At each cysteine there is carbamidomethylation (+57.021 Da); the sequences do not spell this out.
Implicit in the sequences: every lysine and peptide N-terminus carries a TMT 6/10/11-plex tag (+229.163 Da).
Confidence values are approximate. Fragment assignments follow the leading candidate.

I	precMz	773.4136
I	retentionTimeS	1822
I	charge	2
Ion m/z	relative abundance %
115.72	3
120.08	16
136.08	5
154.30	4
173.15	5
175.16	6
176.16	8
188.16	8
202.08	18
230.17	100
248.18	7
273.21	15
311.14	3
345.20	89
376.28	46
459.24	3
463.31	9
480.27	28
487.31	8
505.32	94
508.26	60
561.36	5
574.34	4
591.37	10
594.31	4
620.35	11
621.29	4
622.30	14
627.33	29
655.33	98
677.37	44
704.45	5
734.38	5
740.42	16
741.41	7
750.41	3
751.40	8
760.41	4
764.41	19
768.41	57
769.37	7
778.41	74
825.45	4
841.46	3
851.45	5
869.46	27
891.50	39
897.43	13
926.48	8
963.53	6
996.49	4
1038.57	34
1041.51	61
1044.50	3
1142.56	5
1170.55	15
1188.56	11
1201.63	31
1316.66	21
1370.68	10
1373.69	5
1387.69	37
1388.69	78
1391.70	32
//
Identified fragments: 376.28 y1; 505.32 y2; 620.35 y3; 677.37 y4; 778.41 y5; 891.50 y6; 1038.57 y7; 1201.63 y8; 345.20 b1; 508.26 b2; 655.33 b3; 768.41 b4; 869.46 b5; 926.48 b6; 1041.51 b7; 1170.55 b8; 487.31 y2-H2O; 760.41 y5-H2O; 750.41 b4-H2O; 851.45 b5-H2O; 480.27 a2; 627.33 a3; 740.42 a4; 841.46 a5; 1142.56 a8; 764.41 prec-H2O++; 311.14 internal-YF; 120.08 imm. F; 136.08 imm. Y; 230.17 intact tag
Proposed peptide: DYFITGDEK
Reliability: 0.65
Alternatives: DYFLTGDEK 0.35
The I/L forms fit the peaks equally well.

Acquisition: Organism: Chryseobacterium sp. P567. Recorded for this sample: strain: WX1; material: cells; time: 24 h; medium: doxycycline degradation medium. Proteolysis: trypsin. Spectra from Orbitrap Exploris 480, fragmentation method HCD.